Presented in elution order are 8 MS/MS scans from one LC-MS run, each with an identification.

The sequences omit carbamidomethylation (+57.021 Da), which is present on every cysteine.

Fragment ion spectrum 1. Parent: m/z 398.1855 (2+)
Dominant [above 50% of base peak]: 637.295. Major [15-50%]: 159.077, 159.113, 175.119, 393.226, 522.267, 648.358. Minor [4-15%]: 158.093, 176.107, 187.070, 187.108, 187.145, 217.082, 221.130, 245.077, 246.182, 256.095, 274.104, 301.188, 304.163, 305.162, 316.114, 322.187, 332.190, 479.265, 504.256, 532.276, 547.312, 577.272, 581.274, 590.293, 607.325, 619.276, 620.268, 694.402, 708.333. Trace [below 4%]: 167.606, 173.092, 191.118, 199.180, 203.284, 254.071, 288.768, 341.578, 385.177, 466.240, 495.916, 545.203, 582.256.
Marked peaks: y1 (175.119), y2 (322.187), y3 (393.226), y4 (522.267), y5 (637.295), y6 (708.333), b2 (159.077), b3 (274.104), y1-NH3 (158.093), y2-NH3 (305.162), y4-H2O (504.256), y5-NH3 (620.268), b3-H2O (256.095), internal AD (187.070), internal DE-CO (217.082), internal DE (245.077), internal ADE (316.114)
Interpretation: SADEAFR
Confidence in the match: 0.99
Monoisotopic mass: 794.3559 Da; Error: +0.7 ppm; Matched intensity: 57%; Order not shown by the fragments: none

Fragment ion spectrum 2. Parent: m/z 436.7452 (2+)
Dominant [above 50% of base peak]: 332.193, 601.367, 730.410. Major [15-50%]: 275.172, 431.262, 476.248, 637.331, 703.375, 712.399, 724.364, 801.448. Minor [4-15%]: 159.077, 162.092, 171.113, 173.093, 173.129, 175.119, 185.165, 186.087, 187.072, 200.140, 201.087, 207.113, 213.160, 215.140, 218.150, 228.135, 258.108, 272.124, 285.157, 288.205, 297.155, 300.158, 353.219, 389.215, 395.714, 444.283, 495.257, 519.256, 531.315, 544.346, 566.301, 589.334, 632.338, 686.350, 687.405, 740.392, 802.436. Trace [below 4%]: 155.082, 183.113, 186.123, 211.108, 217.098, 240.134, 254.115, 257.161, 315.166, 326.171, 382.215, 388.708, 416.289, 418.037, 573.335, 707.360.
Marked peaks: y2 (218.150), y3 (275.172), y4 (332.193), y5 (431.262), y6 (544.346), y7 (601.367), y8 (730.410), y9 (801.448), b3 (272.124), y2-H2O (200.140), y3-H2O (257.161), y4-NH3 (315.166), y8-H2O (712.399), b3-H2O (254.115), b8-H2O (637.331), internal EG-CO (159.077), internal GL (171.113), internal AE-CO (173.093), internal LV-CO (185.165), internal GGA (186.087), internal EG (187.072), internal AE (201.087), internal LV (213.160), internal AEG (258.108), internal VGGA (285.157), internal EGL (300.158)
Interpretation: AAEGLVGGAK
Confidence in the match: 0.99
Monoisotopic mass: 871.4763 Da; Error: -0.6 ppm; Matched intensity: 64%; Order not shown by the fragments: A9-K10

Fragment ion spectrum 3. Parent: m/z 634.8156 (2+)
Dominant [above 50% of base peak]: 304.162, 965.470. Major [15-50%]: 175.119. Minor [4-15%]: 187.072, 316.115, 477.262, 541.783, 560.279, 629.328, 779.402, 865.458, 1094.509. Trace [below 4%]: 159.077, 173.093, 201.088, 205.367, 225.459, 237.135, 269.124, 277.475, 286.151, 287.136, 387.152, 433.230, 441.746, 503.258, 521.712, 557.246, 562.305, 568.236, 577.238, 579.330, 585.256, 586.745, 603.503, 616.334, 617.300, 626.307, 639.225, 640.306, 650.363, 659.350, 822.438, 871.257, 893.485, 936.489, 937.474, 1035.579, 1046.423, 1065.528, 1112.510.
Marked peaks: y1 (175.119), y2 (304.162), y4 (579.330), b2 (286.151), b7 (965.470), b8 (1094.509), y2-NH3 (287.136), y4-NH3 (562.305), b2-NH3 (269.124), a7 (937.474), parent-NH3++ (626.307)
Interpretation: REWAM[+15.9949]FKER
Confidence in the match: 0.95
Monoisotopic mass: 1267.6132 Da; Error: +2.7 ppm; Matched intensity: 66%; Order not shown by the fragments: R1-E2, W3-M5, F6-K7

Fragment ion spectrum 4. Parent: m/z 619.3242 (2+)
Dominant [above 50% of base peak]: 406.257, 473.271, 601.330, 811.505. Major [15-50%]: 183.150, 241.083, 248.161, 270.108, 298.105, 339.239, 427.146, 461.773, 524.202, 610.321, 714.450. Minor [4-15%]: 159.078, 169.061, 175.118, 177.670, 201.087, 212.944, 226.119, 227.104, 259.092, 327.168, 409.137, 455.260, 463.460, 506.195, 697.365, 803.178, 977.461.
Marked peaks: y2 (248.161), y4 (473.271), y6 (714.450), y7 (811.505), y7++ (406.257), b2 (169.061), b3 (298.105), b4 (427.146), b5 (524.202), y4-H2O (455.260), y8-H2O++ (461.773), b4-H2O (409.137), b5-H2O (506.195), a3 (270.108), parent-H2O++ (610.321), internal PQ (226.119), internal EP (227.104), internal EE-H2O (241.083), internal EE (259.092), internal PQT (327.168), internal PLK (339.239)
Interpretation: [-17.0265]-QGEEPLKPQTK
Confidence in the match: 0.99
Monoisotopic mass: 1236.6350 Da; Error: -0.9 ppm; Matched intensity: 74%; Order not shown by the fragments: Q1-G2, L6-K7, P8-Q9, T10-K11

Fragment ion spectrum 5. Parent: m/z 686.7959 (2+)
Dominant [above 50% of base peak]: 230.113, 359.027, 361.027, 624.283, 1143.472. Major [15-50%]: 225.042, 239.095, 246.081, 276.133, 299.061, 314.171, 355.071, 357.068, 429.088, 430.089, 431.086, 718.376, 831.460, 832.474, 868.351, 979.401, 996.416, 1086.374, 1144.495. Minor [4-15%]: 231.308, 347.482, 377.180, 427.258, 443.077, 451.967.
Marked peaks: y5 (624.283), y7 (868.351), y8 (996.416), y9 (1143.472), b2 (230.113), b3 (377.180), y8-NH3 (979.401)
Interpretation: TQFQEDPYGCK
Confidence in the match: 0.90
Monoisotopic mass: 1371.5765 Da; Error: +0.5 ppm; Matched intensity: 34%; Order not shown by the fragments: T1-Q2, E5-D6, P7-K11

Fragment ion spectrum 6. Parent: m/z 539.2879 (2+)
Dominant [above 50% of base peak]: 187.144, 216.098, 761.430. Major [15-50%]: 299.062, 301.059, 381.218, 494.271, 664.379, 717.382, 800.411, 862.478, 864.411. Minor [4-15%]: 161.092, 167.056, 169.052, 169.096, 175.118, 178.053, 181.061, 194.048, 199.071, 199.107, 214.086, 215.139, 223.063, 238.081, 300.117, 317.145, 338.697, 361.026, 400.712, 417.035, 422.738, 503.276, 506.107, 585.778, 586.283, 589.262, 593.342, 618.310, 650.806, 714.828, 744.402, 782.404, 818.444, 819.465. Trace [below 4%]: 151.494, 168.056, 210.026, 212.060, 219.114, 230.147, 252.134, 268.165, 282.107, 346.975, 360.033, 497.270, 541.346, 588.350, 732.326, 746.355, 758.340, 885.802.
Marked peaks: y1 (175.118), y4 (494.271), y5 (593.342), y6 (664.379), y7 (761.430), y7++ (381.218), y8 (862.478), b2 (216.098), b3 (317.145), y7-NH3 (744.402), y8-H2O++ (422.738), b2-NH3 (199.071), b3-NH3 (300.117), internal PAV (268.165)
Interpretation: SQTPAVTAFR
Confidence in the match: 0.99
Monoisotopic mass: 1076.5615 Da; Error: -0.2 ppm; Matched intensity: 40%; Order not shown by the fragments: S1-Q2, T7-F9

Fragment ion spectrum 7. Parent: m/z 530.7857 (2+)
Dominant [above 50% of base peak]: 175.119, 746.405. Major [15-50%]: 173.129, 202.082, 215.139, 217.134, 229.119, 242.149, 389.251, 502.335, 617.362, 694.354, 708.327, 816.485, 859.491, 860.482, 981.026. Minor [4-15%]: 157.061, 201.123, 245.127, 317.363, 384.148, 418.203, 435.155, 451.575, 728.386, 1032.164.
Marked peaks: y1 (175.119), y3 (389.251), y4 (502.335), y5 (617.362), y6 (746.405), y7 (859.491), b2 (202.082), internal SL-CO (173.129), internal SL (201.123), internal LT (215.139), internal DL (229.119)
Interpretation: NSLEDLLTR
Confidence in the match: 0.99
Monoisotopic mass: 1059.5560 Da; Error: +0.8 ppm; Matched intensity: 63%; Order not shown by the fragments: N1-S2, L7-T8

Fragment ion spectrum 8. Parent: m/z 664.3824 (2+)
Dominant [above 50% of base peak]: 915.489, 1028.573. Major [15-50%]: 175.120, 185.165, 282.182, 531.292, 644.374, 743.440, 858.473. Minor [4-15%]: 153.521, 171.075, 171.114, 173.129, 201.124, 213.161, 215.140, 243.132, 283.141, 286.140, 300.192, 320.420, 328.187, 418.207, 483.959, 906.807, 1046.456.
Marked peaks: y1 (175.120), y3 (418.207), y4 (531.292), y5 (644.374), y6 (743.440), y7 (858.473), y8 (915.489), y9 (1028.573), b2 (201.124), b3 (300.192), b3-H2O (282.182), a2 (173.129), internal LG (171.114), internal VL-CO (185.165), internal VL (213.161), internal LGD (286.140), internal DVI (328.187)
Interpretation: LSVLGDVILNER
Confidence in the match: 0.99
Monoisotopic mass: 1326.7507 Da; Error: -0.4 ppm; Matched intensity: 85%; Order not shown by the fragments: L1-S2, N10-E11

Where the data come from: Organism(s): Nicotiana benthamiana. Experimental condition: material: leaf; treatment: biotin labelling; extract: streptavidin enrichment of biotinylated proteins. Proteins were cut into peptides with trypsin. The instrument in this experiment was Q Exactive; ions were fragmented by HCD.